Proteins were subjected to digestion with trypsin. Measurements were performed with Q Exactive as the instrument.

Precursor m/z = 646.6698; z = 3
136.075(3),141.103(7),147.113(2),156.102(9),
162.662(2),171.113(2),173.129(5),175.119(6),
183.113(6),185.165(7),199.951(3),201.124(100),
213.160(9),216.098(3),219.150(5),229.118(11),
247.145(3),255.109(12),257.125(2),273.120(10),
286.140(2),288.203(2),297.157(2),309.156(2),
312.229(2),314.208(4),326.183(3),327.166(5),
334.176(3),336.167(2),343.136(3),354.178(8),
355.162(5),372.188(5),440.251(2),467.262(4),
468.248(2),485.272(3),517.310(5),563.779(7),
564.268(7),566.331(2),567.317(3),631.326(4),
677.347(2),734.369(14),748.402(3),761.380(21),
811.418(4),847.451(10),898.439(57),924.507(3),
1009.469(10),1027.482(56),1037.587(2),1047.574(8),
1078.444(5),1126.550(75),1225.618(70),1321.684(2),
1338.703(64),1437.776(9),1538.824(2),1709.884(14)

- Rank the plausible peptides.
  DIGNTVLVVEHDEQTLR
Reliability: 99%

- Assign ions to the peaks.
  171.113 = int(IG), 175.119 = y1, 185.165 = int(VL-CO), 201.124 = a2, 213.160 = int(VL), 216.098 = int(NT), 229.118 = b2, 255.109 = int(GNT-H2O), 273.120 = int(GNT), 286.140 = b3, 288.203 = y2, 312.229 = int(VLV), 314.208 = int(TVL), 372.188 = y6-H2O 2+, 517.310 = y4, 563.779 = y9 2+, 761.380 = y6, 898.439 = y7, 1009.469 = y8-H2O, 1027.482 = y8, 1126.550 = y9, 1225.618 = y10, 1321.684 = y11-NH3, 1338.703 = y11, 1437.776 = y12, 1538.824 = y13, 1709.884 = y15
Likely co-fragmented peptide: AGQLIFTLDSTK [z=2] - 147.113 = y1, 257.125 = b3, 811.418 = y7, 924.507 = y8, 1037.587 = y9